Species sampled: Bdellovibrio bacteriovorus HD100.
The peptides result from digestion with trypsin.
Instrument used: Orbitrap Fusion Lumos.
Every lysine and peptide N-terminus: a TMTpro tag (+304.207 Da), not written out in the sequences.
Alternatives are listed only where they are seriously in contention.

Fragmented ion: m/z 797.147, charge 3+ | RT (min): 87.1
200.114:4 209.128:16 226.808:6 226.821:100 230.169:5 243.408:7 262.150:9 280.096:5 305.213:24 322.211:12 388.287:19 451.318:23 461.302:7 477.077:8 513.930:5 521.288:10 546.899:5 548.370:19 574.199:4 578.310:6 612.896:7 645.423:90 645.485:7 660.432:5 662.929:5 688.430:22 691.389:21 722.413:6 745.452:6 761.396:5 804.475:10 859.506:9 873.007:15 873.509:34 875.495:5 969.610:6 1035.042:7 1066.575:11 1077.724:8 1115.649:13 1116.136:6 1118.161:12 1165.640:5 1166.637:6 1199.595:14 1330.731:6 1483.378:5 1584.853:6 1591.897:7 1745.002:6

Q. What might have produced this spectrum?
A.
1. TDGILFDVFKPPK	99%

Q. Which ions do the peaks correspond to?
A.
645.423  y3
305.213  whole tag
451.318  y1
691.389  b4
548.370  y2
873.007  b10²⁺
1066.575  b7
804.475  b5
521.288  b2
1077.724  y4
612.896  y5²⁺
1745.002  b10
1166.637  b8 isotope
578.310  b3
1165.640  b8